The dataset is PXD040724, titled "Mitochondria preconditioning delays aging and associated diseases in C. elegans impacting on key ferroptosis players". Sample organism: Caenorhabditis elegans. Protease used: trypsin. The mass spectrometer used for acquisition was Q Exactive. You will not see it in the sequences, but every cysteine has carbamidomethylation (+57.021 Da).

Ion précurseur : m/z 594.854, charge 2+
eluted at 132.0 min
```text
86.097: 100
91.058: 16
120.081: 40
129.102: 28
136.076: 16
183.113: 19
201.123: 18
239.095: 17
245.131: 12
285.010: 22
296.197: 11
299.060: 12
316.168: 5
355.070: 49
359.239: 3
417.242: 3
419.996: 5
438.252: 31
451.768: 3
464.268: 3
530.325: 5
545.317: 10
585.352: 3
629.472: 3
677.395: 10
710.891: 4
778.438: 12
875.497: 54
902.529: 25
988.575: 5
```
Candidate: VTLPTFILER
Est. probability: 99%
Modified residues: none
Matched intensity: 58%
Cleavages seen: 7 of 9
From protein: Oxysterol-binding protein (obr-4, O01686)
Position in protein: 332-341
Protein's organism: Caenorhabditis elegans
Measured neutral mass: 1187.693 Da
Residues the ladder does not order: L8-R10
Labelled peaks:
| m/z | ion |
|---|---|
| 86.10 | L/I immonium |
| 120.08 | F immonium |
| 183.11 | b2-H2O |
| 201.12 | b2 |
| 296.20 | b3-H2O |
| 417.24 | y3 |
| 438.25 | y7^2 |
| 530.33 | y4 |
| 545.32 | y9^2 |
| 677.40 | y5 |
| 778.44 | y6 |
| 875.50 | y7 |
| 988.58 | y8 |